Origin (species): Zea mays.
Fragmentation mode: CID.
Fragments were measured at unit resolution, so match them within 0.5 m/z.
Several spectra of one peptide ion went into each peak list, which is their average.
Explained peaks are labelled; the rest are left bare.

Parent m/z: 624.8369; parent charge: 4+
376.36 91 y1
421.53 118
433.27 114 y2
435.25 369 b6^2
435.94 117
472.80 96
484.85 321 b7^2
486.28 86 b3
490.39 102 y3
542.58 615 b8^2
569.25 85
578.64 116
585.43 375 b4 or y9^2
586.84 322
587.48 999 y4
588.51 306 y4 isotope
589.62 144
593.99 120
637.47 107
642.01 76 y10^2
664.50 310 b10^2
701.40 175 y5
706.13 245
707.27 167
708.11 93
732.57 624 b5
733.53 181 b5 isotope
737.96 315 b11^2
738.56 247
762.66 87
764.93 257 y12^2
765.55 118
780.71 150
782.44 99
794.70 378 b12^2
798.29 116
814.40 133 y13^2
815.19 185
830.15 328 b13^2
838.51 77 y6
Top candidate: [+229.1629]-AQGVFHVDMIM[+15.9949]LAHNPGGK[+229.1629] [90%]; or [+229.1629]-AQGVFHVDM[+15.9949]IMLAHNPGGK[+229.1629] [5%]
PTMs: a TMT 6/10/11-plex tag on the N-terminus, oxidation on M11 and a TMT 6/10/11-plex tag on K19; Share of listed intensity explained: 70%; Order not fixed by the main ion series: A1-G3, V4-F5